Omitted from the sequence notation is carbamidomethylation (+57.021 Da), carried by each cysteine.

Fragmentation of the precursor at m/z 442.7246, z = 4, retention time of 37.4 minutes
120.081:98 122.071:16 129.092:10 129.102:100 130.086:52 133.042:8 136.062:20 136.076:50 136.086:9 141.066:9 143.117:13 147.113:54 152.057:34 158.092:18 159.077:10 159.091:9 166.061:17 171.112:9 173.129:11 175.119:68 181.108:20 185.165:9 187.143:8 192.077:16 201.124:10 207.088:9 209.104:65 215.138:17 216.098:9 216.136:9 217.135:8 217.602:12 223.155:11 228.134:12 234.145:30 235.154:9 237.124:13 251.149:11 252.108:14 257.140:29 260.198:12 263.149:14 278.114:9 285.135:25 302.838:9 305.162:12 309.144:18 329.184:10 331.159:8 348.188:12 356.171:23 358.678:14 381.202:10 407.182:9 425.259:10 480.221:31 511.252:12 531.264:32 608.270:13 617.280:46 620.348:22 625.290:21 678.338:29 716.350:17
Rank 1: HNIDHVITGGVNYNSK (0.99)
Mods: none
Calculated mass: 1766.8700 Da
Precursor mass error: -0.4 ppm
Explained intensity: 38%
Species: Proteus mirabilis
Neutral mass: 1766.869 Da
Fragment ions: y1 (147.11); y2 (234.15); y3 (348.19); y4 (511.25); y5 (625.29); b2 (252.11); b4 (480.22); b5 (617.28); b5 2+ (309.14); b6 (716.35); b6 2+ (358.68); y1-H2O (129.10); y1-NH3 (130.09); y2-H2O (216.14); y3-NH3 (331.16); y5-NH3 (608.27); TGG internal (216.10); ITGG internal (329.18); Y immonium (136.08)

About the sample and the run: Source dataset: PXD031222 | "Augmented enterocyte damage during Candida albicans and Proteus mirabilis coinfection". Species in the dataset: Candida albicans and Proteus mirabilis HI4320. Experimental condition: strain: HI4320; medium: KBM cell culture medium; treatment: none (unconditioned medium); time: 5 h. Proteolysis: trypsin. For these measurements the instrument was Q Exactive HF.